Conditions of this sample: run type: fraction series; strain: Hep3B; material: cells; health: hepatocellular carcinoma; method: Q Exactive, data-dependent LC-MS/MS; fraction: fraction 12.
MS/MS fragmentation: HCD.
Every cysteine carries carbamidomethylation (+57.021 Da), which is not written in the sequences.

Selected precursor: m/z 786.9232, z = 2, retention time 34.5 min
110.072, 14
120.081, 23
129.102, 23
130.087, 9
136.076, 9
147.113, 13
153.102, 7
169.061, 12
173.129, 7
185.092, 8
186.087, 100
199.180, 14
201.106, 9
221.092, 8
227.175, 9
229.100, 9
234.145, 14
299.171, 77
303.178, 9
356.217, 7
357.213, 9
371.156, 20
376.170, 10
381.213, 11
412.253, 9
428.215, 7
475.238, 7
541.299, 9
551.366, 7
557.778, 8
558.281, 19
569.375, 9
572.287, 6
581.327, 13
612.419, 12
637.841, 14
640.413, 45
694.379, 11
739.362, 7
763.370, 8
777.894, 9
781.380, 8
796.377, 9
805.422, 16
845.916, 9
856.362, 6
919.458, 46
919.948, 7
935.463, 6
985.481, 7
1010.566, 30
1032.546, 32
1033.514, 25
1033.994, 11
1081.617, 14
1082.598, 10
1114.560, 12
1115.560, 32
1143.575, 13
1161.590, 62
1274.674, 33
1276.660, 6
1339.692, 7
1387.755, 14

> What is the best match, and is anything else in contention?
{"GQLIEINSHSLFSK": 0.99}

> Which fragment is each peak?
110.072 imm H, 120.081 imm F, 129.102 y1-H2O, 130.087 y1-NH3, 147.113 y1, 169.061 b2-NH3, 186.087 b2, 199.180 int LI-CO, 227.175 int LI, 234.145 y2, 299.171 b3, 356.217 int LIE, 381.213 y3, 412.253 b4, 541.299 b5, 572.287 y10-H2O++, 581.327 y5, 637.841 y11++, 694.379 y12++, 805.422 y7, 919.458 y8, 1032.546 y9, 1143.575 y10-H2O, 1161.590 y10, 1274.674 y11, 1339.692 b12, 1387.755 y12